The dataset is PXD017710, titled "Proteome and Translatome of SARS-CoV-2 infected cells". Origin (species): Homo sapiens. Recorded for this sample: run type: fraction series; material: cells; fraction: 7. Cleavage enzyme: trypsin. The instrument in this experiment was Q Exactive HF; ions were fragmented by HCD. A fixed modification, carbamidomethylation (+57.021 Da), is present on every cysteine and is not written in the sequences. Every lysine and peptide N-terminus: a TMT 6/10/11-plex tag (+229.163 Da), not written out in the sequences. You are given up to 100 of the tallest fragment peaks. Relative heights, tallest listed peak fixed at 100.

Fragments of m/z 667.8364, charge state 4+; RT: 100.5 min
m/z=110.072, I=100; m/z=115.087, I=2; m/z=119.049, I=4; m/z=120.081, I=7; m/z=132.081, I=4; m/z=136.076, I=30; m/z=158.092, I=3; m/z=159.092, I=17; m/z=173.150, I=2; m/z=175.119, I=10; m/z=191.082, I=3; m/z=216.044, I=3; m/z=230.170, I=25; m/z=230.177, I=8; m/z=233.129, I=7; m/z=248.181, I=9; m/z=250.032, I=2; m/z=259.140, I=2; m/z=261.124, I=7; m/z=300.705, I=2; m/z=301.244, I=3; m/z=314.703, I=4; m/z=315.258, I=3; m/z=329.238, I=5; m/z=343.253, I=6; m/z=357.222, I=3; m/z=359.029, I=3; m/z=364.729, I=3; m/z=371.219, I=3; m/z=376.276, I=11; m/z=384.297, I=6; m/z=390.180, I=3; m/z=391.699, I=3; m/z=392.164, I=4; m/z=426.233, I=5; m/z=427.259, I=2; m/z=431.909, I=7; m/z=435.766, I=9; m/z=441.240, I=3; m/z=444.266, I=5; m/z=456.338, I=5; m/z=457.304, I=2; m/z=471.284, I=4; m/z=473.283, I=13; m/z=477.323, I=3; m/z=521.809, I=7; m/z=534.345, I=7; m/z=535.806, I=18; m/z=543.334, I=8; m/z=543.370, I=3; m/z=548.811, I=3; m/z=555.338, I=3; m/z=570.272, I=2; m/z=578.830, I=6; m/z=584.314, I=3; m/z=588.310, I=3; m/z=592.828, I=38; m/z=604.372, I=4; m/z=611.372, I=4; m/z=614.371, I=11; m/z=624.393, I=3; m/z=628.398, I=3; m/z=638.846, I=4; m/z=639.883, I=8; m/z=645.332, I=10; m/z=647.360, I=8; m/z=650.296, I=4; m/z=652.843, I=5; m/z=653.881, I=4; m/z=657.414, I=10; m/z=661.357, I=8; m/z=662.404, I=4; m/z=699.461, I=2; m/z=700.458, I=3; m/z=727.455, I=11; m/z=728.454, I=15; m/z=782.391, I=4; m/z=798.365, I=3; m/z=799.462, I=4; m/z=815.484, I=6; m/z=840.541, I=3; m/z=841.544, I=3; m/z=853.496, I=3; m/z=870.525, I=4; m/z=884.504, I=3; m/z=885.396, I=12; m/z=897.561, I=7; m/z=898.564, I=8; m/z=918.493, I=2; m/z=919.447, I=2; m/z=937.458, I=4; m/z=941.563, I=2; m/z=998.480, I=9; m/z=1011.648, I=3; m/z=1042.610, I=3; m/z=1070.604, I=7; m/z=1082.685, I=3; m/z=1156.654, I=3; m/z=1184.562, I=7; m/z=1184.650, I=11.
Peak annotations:
110.072	Imm-H
136.076	Imm-Y
158.092	y1-NH3
159.092	Imm-W
175.119	y1
230.170	cleaved tag
233.129	int PY-CO
259.140	y2-NH3
261.124	int PY
314.703	b3++
390.180	y3-NH3
392.164	int MPY
435.766	b5++
441.240	b9+++
471.284	b6++
535.806	b7++
570.272	y4
584.314	b8-NH3++
592.828	b8++
611.372	b3-NH3
628.398	b3
650.296	y5-NH3
652.843	b9-NH3++
661.357	b9++
798.365	y6
853.496	b5-NH3
870.525	b5
885.396	y7
941.563	b6
998.480	y8
1042.610	a7
1070.604	b7
1156.654	a8
1184.562	y9
1184.650	b8
Proposed sequence: RLEIEAENHYWLSMPYMTR - 99%
Modified residues: only the fixed ones
Chemical formula: C117[13C]4H183N30[15N]O33S2
Monoisotopic mass: 2667.3141 Da
Share of listed intensity explained: 54%
Cleavages seen: 12 of 18
Source protein: Large ribosomal subunit protein mL63 (MRPL57, Q9BQC6)
Species: Homo sapiens